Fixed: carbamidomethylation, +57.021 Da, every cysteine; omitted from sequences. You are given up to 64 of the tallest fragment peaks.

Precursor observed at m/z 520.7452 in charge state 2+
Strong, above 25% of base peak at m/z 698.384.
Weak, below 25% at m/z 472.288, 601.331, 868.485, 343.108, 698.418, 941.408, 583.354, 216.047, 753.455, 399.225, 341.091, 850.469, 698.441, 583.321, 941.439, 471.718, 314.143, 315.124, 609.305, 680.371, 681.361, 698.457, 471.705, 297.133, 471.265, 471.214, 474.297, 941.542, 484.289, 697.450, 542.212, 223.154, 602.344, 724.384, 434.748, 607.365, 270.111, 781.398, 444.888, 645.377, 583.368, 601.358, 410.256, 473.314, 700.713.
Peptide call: VY[Phospho]PESIPR - firm, 99%
Mods: phosphorylation on Y2; Formula: C44H70N11O16P; Intensity explained: 67%; Bonds covered: 4 of 7; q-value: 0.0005; Source protein: RPA-related protein RADX (RADX, Q6NSI4); Taxon: Homo sapiens
Peak identities: int. Y[Phospho]P at 341.09, b2 at 343.11, y7++ at 471.21, y4 at 472.29, y5-H2O at 583.32, y5 at 601.33, y6-H2O at 680.37, y6-NH3 at 681.36, y6 at 698.38, y7 at 941.41

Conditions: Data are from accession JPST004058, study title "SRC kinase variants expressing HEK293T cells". Organism: Homo sapiens. Sample details: strain: HEK293T; material: cell lysate; extract: TiO2 phosphopeptide enrichment. Digested with trypsin.